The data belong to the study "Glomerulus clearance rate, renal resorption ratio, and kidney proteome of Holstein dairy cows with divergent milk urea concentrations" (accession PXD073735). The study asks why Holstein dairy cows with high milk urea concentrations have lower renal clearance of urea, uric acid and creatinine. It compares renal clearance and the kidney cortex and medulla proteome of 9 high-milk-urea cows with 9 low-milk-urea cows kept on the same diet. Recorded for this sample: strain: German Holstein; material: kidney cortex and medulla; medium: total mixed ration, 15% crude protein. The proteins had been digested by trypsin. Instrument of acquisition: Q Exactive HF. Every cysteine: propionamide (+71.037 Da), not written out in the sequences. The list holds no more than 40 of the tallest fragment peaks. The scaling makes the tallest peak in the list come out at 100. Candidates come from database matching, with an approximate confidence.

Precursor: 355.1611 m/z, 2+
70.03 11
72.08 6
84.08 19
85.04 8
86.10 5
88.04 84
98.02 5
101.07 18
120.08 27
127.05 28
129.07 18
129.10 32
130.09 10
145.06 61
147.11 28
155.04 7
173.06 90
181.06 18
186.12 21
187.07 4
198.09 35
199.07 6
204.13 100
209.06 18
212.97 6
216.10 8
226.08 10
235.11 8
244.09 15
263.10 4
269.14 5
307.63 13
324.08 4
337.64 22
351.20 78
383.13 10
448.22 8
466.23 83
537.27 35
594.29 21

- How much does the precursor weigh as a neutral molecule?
  708.308 Da, calculated as (m/z − 1.00728) × 2.

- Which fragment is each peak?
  {"147.11": "y1 +K", "204.13": "y2 +G", "351.20": "y3 +F", "466.23": "y4 +D", "537.27": "y5 +A", "269.14": "y5++", "594.29": "y6 +G", "173.06": "b2 +DG", "244.09": "b3 +A", "129.10": "y1-H2O", "130.09": "y1-NH3", "186.12": "y2-H2O", "448.22": "y4-H2O", "155.04": "b2-H2O", "226.08": "b3-H2O", "88.04": "a1", "145.06": "a2", "216.10": "a3", "101.07": "internal GA-CO", "129.07": "internal GA", "187.07": "internal AD", "235.11": "internal DF-CO", "263.10": "internal DF", "84.08": "immonium K-NH3", "120.08": "immonium F"}

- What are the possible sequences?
  #1 DGADFGK (firm)

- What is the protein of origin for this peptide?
  Fructose-bisphosphate aldolase B (ALDOB, Q3T0S5), residues 141 to 147.

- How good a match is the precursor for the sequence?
  Calculated m/z: 355.1612; error: -0.3 ppm.

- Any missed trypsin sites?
  None.

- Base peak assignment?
  Assignment for m/z 204.13: y2, i.e. the last 2 residues (GK), charge 1+.